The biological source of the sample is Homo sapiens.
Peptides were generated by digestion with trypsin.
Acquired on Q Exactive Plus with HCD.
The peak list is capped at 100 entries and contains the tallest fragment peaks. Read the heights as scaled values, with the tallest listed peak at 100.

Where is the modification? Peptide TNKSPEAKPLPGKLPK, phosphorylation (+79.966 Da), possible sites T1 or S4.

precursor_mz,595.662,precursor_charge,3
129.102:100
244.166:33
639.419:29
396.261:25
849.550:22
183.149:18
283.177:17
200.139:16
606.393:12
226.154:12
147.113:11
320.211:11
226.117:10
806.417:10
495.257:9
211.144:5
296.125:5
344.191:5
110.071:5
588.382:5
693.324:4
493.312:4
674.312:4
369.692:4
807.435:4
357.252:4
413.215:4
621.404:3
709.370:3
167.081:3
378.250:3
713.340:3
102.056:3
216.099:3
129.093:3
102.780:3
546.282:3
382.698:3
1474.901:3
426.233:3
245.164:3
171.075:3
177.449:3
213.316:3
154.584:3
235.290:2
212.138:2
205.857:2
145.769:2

The ion evidence from b2 at 216.099 and b3 at 344.191 matches a modified S4 and not a modification on T1. The site is S4, and the peptide is written TNKS(ph)PEAKPLPGKLPK.

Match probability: 99%
Interpreted peaks: imm. E = 102.056, y1-H2O = 129.102, y1 = 147.113, b2 = 216.099, y2-H2O = 226.154, y2 = 244.166, internal PGK = 283.177, y6++ = 320.211, b3 = 344.191, y3 = 357.252, internal LPGK = 396.261, b4-H3PO4 = 413.215, internal PEAK = 426.233, internal PLPGK = 493.312, internal PLPGKL = 606.393, y6 = 639.419, y8 = 849.550